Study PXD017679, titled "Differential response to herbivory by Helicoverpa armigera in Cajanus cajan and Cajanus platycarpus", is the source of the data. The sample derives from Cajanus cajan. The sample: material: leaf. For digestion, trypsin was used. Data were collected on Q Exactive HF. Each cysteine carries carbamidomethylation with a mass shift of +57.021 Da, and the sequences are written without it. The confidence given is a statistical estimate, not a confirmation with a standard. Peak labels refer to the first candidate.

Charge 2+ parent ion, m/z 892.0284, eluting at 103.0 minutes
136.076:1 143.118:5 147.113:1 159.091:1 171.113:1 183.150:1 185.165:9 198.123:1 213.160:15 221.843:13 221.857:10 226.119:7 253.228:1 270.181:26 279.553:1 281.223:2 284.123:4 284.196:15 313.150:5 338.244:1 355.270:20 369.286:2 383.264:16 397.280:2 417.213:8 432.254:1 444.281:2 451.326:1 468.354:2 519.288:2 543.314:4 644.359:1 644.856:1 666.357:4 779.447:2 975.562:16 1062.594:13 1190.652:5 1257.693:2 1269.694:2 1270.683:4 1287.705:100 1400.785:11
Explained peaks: 143.118 is internal-LG-28, 171.113 is internal-LG, 185.165 is a2, 198.123 is internal-PQ-28, 213.160 is b2, 226.119 is internal-PQ, 270.181 is b3, 284.196 is internal-LGI, 313.150 is internal-PQS, 355.270 is a4, 383.264 is b4, 397.280 is internal-LGII, 432.254 is y4, 519.288 is y5, 644.359 is y12^2, 644.856 is y12^2 iso1, 666.357 is y6, 779.447 is y7, 975.562 is y9, 1062.594 is y10, 1190.652 is y11, 1269.694 is y12-18, 1270.683 is y12-17, 1287.705 is y12, 1400.785 is y13
Rank 1: VLGIIPQSPVLFSGTVR (prob. 0.99)
Elemental formula: C83H139N21O22
Monoisotopic mass: 1782.0404 Da
Error: +1.1 ppm
Intensity explained: 83%
Cleavages seen: 11 of 16
Protein: ABC-type xenobiotic transporter (KK1_031527, A0A151RW98)
Protein positions: 1313-1329
Organism: Cajanus cajan